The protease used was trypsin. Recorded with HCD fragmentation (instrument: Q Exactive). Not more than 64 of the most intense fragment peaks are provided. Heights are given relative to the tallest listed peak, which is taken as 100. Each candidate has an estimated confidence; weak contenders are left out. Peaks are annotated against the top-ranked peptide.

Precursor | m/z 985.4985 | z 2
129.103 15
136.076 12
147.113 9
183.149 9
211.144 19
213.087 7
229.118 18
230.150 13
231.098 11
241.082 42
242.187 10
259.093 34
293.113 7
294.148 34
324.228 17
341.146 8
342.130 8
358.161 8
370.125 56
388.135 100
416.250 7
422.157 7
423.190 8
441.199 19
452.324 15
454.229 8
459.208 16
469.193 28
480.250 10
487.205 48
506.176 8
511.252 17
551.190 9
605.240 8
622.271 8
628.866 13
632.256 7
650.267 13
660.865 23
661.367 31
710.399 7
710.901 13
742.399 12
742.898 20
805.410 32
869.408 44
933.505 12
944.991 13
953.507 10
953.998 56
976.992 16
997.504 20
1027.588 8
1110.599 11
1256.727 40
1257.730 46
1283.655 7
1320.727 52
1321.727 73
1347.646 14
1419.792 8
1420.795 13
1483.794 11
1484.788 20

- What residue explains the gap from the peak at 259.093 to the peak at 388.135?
  It works out to 129.042, which fits glutamate (E) (residue mass 129.043).

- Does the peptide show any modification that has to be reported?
  Yes. Modification entry: oxidation on M15.

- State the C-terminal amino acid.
  K = lysine.

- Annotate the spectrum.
  147.113 (y1), 294.148 (y2), 480.250 (y4), 869.408 (y7), 997.504 (y8), 1320.727 (y11), 660.865 (y11^2), 1483.794 (y12), 742.399 (y12^2), 259.093 (b2), 388.135 (b3), 487.205 (b4), 650.267 (b5), 129.103 (y1-18), 230.150 (y2-64), 416.250 (y4-64), 805.410 (y7-64), 933.505 (y8-64), 1256.727 (y11-64), 628.866 (y11-64^2), 1419.792 (y12-64), 710.399 (y12-64^2), 241.082 (b2-18), 370.125 (b3-18), 469.193 (b4-18), 632.256 (b5-18), 231.098 (a2), 459.208 (a4), 622.271 (a5), 976.992 (precursor-17^2), 183.149 (internal-PL-28), 211.144 (internal-PL), 229.118 (internal-EV), 242.187 (internal-LK), 293.113 (internal-YE), 324.228 (internal-PLL), 358.161 (internal-EEV), 452.324 (internal-PLLK), 136.076 (Y immonium), 661.367 (y11^2 M+1), 710.901 (y12-64^2 M+1), 742.898 (y12^2 M+1), 1257.730 (y11-64 M+1), 1321.727 (y11 M+1), 1420.795 (y12-64 M+1), 1484.788 (y12 M+1)

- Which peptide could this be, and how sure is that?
  EEEVYPLLKPYESVM[Oxidation]K
P(correct): 99%
Also possible: none

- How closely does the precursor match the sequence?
  From the calculated m/z, 985.4950, an error of +3.6 ppm follows.

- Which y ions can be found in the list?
  y1, y2, y4, y7, y8, y11 and y12.

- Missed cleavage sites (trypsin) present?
  None.

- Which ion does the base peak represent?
  Assignment for m/z 388.135: b3, i.e. the first 3 residues (EEE), charge 1+.